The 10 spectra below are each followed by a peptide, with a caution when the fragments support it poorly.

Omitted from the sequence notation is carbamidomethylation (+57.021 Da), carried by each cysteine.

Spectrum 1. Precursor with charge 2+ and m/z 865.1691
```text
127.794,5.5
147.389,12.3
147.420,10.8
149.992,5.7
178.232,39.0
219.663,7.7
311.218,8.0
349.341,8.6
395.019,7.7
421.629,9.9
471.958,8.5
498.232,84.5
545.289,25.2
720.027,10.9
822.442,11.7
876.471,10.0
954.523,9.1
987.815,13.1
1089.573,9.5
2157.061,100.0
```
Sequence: no peptide assigned

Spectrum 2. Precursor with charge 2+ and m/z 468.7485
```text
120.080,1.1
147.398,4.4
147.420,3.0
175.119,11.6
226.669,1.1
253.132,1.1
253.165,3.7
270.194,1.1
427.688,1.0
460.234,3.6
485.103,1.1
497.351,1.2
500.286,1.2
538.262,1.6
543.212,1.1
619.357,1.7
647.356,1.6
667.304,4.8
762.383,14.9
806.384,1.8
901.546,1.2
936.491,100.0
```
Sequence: LRETFDR (prob. 0.90)
Calculated mass: 935.4825 Da
Cleavages seen: 5 of 6
Annotation: [(120.08, "imm F"), (175.12, "y1"), (253.17, "b2-17"), (270.19, "b2"), (460.23, "precursor-17^2"), (500.29, "b4"), (538.26, "y4"), (619.36, "a5"), (647.36, "b5"), (667.30, "y5"), (762.38, "b6"), (806.38, "y6-17"), (936.49, "precursor")]

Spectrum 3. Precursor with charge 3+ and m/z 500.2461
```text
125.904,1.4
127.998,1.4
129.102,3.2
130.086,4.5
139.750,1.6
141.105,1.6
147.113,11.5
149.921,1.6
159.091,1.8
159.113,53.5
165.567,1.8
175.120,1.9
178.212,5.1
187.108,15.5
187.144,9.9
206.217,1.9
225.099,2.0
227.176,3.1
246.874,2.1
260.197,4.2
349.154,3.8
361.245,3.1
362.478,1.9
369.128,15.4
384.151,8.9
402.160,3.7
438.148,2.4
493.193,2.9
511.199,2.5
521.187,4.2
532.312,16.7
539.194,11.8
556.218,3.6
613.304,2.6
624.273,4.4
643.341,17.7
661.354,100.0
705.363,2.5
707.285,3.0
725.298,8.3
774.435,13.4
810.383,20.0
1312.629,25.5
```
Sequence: no reliable match

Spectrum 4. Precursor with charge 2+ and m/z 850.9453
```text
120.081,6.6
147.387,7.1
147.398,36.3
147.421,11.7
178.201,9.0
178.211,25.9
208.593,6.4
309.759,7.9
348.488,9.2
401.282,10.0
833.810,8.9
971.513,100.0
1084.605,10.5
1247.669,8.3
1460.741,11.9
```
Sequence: [Gln->pyro-Glu]-QHRLPDQLQNLAER (prob. 0.45)
Annotation: [(971.51, "b8")]

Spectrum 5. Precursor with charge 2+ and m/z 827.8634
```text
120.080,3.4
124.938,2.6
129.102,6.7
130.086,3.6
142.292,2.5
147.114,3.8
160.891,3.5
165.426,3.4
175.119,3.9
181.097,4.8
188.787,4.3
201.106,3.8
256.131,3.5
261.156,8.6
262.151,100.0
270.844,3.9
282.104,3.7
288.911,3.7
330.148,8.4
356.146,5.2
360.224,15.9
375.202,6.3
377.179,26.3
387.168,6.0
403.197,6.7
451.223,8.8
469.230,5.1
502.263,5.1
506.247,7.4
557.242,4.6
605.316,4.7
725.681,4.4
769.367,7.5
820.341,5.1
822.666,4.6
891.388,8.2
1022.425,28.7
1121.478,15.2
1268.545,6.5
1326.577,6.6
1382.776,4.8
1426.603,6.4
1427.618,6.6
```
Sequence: no peptide assigned

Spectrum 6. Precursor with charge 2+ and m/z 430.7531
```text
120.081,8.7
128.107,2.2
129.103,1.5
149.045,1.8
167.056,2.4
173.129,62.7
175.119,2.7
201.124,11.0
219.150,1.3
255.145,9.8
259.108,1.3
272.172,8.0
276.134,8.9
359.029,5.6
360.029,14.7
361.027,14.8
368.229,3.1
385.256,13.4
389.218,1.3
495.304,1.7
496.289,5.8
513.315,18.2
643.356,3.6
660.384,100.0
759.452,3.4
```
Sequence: TVFQLPR (prob. 0.99)
Calculated mass: 859.4916 Da
Cleavages seen: 6 of 6
Protein match: Elongator complex protein 1 (LOC113503364, A0A7E5WLQ1)
Taxon: Trichoplusia ni
Annotation: [(120.08, "imm F"), (173.13, "a2"), (175.12, "y1"), (201.12, "b2"), (255.15, "y2-17"), (272.17, "y2"), (276.13, "int. FQ"), (368.23, "y3-17"), (385.26, "y3"), (389.22, "int. FQL"), (495.30, "y4-18"), (496.29, "y4-17"), (513.32, "y4"), (643.36, "y5-17"), (660.38, "y5"), (759.45, "y6")]

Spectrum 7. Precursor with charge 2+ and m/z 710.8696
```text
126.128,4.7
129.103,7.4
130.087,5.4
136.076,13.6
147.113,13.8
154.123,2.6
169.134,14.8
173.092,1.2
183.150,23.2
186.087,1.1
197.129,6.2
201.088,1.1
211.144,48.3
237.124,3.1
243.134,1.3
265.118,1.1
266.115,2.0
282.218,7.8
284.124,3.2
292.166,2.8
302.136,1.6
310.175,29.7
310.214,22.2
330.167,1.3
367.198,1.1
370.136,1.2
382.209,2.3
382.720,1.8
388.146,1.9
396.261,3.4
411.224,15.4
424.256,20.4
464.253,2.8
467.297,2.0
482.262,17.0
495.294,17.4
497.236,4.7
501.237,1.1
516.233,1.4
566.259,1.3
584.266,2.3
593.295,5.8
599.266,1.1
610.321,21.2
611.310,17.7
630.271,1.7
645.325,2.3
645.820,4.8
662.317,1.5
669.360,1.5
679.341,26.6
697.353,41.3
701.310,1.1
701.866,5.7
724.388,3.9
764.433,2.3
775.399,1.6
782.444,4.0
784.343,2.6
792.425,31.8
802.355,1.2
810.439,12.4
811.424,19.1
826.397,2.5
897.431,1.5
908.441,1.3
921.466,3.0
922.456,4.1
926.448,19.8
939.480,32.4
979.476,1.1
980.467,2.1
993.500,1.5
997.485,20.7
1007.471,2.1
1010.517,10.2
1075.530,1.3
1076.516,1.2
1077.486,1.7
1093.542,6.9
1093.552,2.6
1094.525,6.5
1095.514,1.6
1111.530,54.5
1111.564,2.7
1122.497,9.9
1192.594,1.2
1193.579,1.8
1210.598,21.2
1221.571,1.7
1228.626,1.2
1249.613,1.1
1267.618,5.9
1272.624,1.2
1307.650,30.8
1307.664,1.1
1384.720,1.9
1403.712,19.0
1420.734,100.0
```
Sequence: FCFDKKIATYK (prob. 0.70)
Annotation: [(129.10, "y1-18"), (130.09, "y1-17"), (136.08, "imm Y"), (147.11, "y1"), (292.17, "y2-18"), (310.18, "y2"), (411.22, "y3"), (464.25, "y4-18"), (482.26, "y4"), (701.87, "precursor-18^2"), (826.40, "b6"), (921.47, "b7-18"), (922.46, "b7-17"), (939.48, "b7"), (1010.52, "b8"), (1093.55, "b9-18"), (1111.56, "b9"), (1420.73, "precursor")]

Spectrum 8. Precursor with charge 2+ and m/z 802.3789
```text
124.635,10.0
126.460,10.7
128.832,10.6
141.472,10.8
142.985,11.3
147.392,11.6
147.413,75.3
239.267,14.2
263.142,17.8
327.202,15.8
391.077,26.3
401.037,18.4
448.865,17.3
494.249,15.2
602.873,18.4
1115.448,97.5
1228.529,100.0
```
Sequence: DNPHYLMDELIIM (prob. 0.85)
Calculated mass: 1602.7422 Da
Cleavages seen: 3 of 12
Protein match: Uncharacterized protein LOC113497382 (LOC113497382, A0A7E5VWK0)
Taxon: Trichoplusia ni
Annotation: [(263.14, "y2"), (1115.45, "b9"), (1228.53, "b10")]

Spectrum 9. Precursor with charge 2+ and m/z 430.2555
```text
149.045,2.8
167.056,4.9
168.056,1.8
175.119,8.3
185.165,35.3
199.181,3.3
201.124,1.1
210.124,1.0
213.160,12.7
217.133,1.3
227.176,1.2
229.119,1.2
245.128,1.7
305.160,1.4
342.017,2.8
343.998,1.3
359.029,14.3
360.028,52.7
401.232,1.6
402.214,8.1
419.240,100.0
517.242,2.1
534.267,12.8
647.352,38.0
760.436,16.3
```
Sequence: VLLDPFR (prob. 0.95)
Calculated mass: 858.4963 Da
Cleavages seen: 5 of 6
Protein match: Isocitrate dehydrogenase [NAD] subunit, mitochondrial (LOC113493780, A0A7E5VHB9)
Taxon: Trichoplusia ni
Annotation: [(175.12, "y1"), (185.17, "a2"), (199.18, "int. LL-28"), (201.12, "int. LD-28"), (213.16, "b2"), (217.13, "int. PF-28"), (227.18, "int. LL"), (229.12, "int. LD"), (245.13, "int. PF"), (305.16, "y2-17"), (401.23, "y3-18"), (402.21, "y3-17"), (419.24, "y3"), (517.24, "y4-17"), (534.27, "y4"), (647.35, "y5"), (760.44, "y6")]

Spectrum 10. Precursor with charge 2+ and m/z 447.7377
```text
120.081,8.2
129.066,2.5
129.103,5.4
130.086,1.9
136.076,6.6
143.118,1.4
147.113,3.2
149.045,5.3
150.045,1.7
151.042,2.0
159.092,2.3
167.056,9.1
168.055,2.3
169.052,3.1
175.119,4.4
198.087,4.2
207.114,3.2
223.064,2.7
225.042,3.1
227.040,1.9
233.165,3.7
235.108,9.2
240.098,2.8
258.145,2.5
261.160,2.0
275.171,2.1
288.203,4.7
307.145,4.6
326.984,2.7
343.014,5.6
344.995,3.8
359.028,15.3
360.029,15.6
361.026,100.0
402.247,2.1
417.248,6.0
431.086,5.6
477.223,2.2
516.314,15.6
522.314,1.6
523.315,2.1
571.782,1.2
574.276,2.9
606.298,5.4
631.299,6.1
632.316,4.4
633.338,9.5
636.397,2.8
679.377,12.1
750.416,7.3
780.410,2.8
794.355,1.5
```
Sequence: GSAYVELR (prob. 0.95)
Calculated mass: 893.4607 Da
Cleavages seen: 6 of 7
Annotation: [(136.08, "imm Y"), (175.12, "y1"), (198.09, "b3-18"), (288.20, "y2"), (417.25, "y3"), (516.31, "y4"), (679.38, "y5"), (750.42, "y6")]

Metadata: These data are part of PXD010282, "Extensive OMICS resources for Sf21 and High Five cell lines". The study's record names Spodoptera frugiperda and Trichoplusia ni. Digestion of the proteins employed trypsin. Fragment peaks have been charge-reduced to 1+ wherever their charge could be determined.